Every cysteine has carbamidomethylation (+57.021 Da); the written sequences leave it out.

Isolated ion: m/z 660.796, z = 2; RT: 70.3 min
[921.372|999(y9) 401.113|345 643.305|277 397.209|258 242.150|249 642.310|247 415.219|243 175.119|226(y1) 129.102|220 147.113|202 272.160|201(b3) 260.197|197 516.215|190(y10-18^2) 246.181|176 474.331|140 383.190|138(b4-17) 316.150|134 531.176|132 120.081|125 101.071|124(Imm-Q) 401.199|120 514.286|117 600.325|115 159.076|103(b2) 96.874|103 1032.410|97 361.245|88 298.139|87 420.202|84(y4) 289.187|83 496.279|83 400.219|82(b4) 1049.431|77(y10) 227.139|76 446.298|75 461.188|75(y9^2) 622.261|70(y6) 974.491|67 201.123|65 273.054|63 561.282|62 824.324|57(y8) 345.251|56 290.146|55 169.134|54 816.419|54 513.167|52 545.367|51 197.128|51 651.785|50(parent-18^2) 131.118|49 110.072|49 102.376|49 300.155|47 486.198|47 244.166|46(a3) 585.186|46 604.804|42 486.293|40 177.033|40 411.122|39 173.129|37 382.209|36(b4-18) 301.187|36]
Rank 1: SAIQPSDSDMGGR
P(correct): 99%
Next best: none in contention
Mods: none; Molecular formula: C51H85N17O22S; Bonds covered: 7 of 12; Cleavage: one end was not made by the enzyme; Residues whose order the peaks leave open: S1-A2, S6-D7, S8-D9, M10-G12

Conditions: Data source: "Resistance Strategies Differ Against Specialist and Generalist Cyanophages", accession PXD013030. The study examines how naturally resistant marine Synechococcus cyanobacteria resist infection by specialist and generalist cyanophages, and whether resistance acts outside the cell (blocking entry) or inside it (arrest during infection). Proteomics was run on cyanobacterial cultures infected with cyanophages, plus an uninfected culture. Proteins were subjected to digestion with trypsin. Note that the data were acquired on Q Exactive with HCD fragmentation.